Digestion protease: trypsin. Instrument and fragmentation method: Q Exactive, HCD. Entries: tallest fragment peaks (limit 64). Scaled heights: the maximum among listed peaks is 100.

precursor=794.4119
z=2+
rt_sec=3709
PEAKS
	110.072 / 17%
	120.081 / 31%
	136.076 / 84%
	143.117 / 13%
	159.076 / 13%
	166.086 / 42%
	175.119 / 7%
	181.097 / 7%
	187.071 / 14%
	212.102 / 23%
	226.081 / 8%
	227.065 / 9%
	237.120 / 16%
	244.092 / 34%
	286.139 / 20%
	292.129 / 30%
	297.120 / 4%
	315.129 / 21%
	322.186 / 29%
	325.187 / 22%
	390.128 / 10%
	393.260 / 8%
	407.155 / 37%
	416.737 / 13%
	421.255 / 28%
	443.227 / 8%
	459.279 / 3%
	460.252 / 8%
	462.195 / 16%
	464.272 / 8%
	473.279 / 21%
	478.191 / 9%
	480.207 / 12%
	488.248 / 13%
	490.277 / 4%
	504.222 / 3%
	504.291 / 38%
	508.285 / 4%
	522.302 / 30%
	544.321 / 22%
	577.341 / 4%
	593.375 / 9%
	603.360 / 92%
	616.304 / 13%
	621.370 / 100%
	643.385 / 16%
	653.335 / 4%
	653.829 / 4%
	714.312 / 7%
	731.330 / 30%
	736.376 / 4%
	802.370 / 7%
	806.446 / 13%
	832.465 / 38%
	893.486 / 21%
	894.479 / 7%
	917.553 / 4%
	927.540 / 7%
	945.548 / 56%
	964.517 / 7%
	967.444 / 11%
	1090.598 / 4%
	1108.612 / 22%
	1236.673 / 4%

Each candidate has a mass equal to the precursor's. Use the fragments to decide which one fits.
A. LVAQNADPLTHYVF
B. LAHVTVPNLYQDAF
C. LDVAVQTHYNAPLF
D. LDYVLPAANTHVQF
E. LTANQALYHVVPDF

Option B.

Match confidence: very high, 99%
Annotation: 166.09 -> y1+, 237.12 -> y2+, 480.21 -> y4+, 967.44 -> y8+, 322.19 -> b3+, 421.26 -> b4+, 522.30 -> b5+, 621.37 -> b6+, 832.47 -> b8+, 416.74 -> b8++, 945.55 -> b9+, 473.28 -> b9++, 1108.61 -> b10+, 1236.67 -> b11+, 462.20 -> y4-H2O+, 504.29 -> b5-H2O+, 603.36 -> b6-H2O+, 927.54 -> b9-H2O+, 464.27 -> b9-H2O++, 1090.60 -> b10-H2O+, 393.26 -> a4+, 593.38 -> a6+, 917.55 -> a9+, 159.08 -> DA-CO internal, 187.07 -> DA internal, 212.10 -> PN internal, 244.09 -> QD internal, 292.13 -> YQ internal, 315.13 -> QDA internal, 325.19 -> PNL internal, 407.16 -> YQD internal, 478.19 -> YQDA internal, 488.25 -> PNLY internal, 616.30 -> PNLYQ internal, 731.33 -> PNLYQD internal, 110.07 -> Imm-H, 120.08 -> Imm-F, 136.08 -> Imm-Y